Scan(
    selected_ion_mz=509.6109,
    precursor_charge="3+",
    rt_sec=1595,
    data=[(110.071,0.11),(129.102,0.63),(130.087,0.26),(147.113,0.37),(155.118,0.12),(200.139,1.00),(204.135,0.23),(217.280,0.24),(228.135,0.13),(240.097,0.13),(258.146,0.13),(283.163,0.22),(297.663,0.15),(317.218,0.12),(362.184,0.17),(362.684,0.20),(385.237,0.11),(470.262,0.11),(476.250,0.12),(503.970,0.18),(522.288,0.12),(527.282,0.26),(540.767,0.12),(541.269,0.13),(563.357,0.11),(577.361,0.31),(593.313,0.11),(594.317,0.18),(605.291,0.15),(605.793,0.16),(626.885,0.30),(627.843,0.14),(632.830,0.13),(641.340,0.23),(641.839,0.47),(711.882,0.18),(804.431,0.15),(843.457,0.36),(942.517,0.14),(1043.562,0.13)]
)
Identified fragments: y1-H2O = 129.102, y1-NH3 = 130.087, y1 = 147.113, a2 = 200.139, b2 = 228.135, y2-H2O = 258.146, y4 = 470.262, y10²⁺ = 522.288, y5 = 527.282, y12-H2O²⁺ = 641.340, y12-NH3²⁺ = 641.839, y8 = 843.457, y9 = 942.517, y10 = 1043.562
First choice: NIQQTVSTKGPPEK
Reliability: confident, 99%
Modified residues: none
Monoisotopic mass: 1525.8100 Da
Share of listed intensity explained: 50%
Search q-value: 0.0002
Protein match: Mediator of RNA polymerase II transcription subunit 6 (Med6, Q921D4)
Location: 228-241
Precursor neutral mass: 1525.811 Da
Order taken from the database: N1-I2, S7-K9, P11-E13

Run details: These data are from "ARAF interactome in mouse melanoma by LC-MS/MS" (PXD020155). The sample is from Mus musculus. The study asks which proteins bind ARAF in NRAS-mutated mouse melanoma cells. Endogenous ARAF was immunoprecipitated from ARAF-only cells (BRAF and CRAF double knockout, 5 replicates) and from control cells with shRNA knockdown of ARAF (4 replicates). The immune complexes were compared by label-free quantitative LC-MS/MS. Conditions of this sample: strain: NRAS-mutated mouse melanoma cells; material: cultured melanoma cells; medium: HAM F-12 with 10% fetal bovine serum; extract: anti-ARAF immunoprecipitation, on-bead tryptic digest. Proteins were cut into peptides with trypsin. Fragment spectra were generated by HCD and measured on Q Exactive HF-X.